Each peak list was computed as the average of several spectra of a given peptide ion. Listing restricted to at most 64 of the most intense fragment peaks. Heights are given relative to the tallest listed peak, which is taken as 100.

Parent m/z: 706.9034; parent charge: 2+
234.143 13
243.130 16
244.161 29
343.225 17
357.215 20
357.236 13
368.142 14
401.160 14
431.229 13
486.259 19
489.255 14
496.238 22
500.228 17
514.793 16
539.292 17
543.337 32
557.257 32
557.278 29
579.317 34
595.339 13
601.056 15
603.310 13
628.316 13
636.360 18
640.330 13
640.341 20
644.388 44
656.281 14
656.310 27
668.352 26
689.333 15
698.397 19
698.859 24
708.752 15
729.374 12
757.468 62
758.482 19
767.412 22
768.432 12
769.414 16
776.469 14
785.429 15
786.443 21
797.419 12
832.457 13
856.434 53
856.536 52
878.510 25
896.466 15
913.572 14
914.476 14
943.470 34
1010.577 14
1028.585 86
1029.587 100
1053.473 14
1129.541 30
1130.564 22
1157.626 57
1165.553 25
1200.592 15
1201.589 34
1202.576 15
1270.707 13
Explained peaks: 244.161 y2 +PK | 343.225 y3 +V | 543.337 y5 +VT | 644.388 y6 +T | 757.468 y7 +L | 856.536 y8 +V | 913.572 y9 +G | 1028.585 y10 +N(deam) | 514.793 y10(2+) | 1157.626 y11 +E | 579.317 y11(2+) | 1270.707 y12 +L | 500.228 b5 | 557.257 b6 +G | 656.310 b7 +V | 769.414 b8 +L | 1010.577 y10-H2O | 628.316 a7 | 401.160 internal EN(deam)GV | 758.482 y7 isotope | 1029.587 y10 isotope
Best hit: AALEN(deam)GVLTVTVPK
How sure: almost certain, 99%
Lower-ranked matches: none
Elemental formula: C63H109N15O21
Matched intensity: 47%
Bond coverage: 10 of 13
Residues whose order the peaks leave open: V10-T11, P13-K14

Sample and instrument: The sample under study is from Zea mays. The fragments were produced by CID.